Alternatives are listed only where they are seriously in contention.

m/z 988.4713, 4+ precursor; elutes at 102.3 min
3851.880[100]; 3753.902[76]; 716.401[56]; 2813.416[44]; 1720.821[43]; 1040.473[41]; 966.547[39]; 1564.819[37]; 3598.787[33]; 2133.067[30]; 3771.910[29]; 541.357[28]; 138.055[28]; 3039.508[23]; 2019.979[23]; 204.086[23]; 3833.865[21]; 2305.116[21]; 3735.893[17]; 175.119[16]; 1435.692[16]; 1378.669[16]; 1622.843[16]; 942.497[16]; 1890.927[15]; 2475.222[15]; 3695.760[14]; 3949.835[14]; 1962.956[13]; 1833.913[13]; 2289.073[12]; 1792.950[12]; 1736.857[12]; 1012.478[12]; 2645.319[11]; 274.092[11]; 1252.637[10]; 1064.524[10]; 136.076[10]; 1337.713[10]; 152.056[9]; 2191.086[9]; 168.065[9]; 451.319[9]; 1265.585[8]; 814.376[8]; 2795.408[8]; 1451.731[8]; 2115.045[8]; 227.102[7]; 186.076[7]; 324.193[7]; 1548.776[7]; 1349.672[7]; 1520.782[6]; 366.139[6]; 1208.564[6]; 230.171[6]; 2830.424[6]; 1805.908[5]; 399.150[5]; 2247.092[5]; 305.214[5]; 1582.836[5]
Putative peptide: (tmtpro)-ARDS(ph)PEPAGLGIGDIGPEGDLGAAGGGDGELGS(ph)PLRR
How sure: high
Competing matches: none in contention
Mods: a TMTpro tag on the N-terminus, phosphorylation on S4 and phosphorylation on S33; Share of listed intensity explained: 60%; Protein: Pleckstrin and Sec7 domain containing 2 (Psd2, A0ABK0L6K1); Residues: 249-285; Observed mass: 3949.856 Da; Order not shown by the fragments: A1-D3, P5-E6, P7-A8, G13-D14, P17-D20, L21-D28, G29-S33, P34-R36
Fragment annotation:
716.401,b4-98
2813.416,y31-98
1720.821,b14
1040.473,b6
966.547,y9-98
1564.819,y17-98
2133.067,y23-98
541.357,y4
3039.508,y33-98
2019.979,y22-98
2305.116,y25-98
175.119,y1
1435.692,b11
1378.669,b10
1622.843,b14-98
942.497,b6-98
1890.927,b16
2475.222,y27-98
1962.956,y21-98
1833.913,b15
2289.073,b20
1792.950,b16-98
1736.857,y19-98
1012.478,a6
2645.319,y29-98
1252.637,y13-98
1064.524,y9
1337.713,b11-98
2191.086,b20-98
1265.585,b9
814.376,b4
1451.731,y16-98
227.102,int PE
324.193,b3^2
1548.776,b12
1520.782,a12
1208.564,b8
1805.908,a15
399.150,int PEGD
305.214,whole tag

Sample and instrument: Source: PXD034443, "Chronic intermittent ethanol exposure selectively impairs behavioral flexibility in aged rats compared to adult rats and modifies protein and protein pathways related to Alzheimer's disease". The sample originates from Rattus norvegicus. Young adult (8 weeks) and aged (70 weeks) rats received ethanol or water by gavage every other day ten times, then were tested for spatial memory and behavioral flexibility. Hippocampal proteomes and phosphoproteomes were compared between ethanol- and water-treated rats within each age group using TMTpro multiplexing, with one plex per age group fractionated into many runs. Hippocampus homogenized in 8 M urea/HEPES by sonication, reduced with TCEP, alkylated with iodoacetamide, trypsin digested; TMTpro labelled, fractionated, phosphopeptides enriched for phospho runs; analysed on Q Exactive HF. The sample: material: hippocampus; time: young adult (8 weeks old at start); extract: phosphopeptide enrichment; tmt mix: ethanol gavage and water gavage rats; fraction: 10. The proteins were cleaved with trypsin. Mass spectrometer used: Q Exactive HF.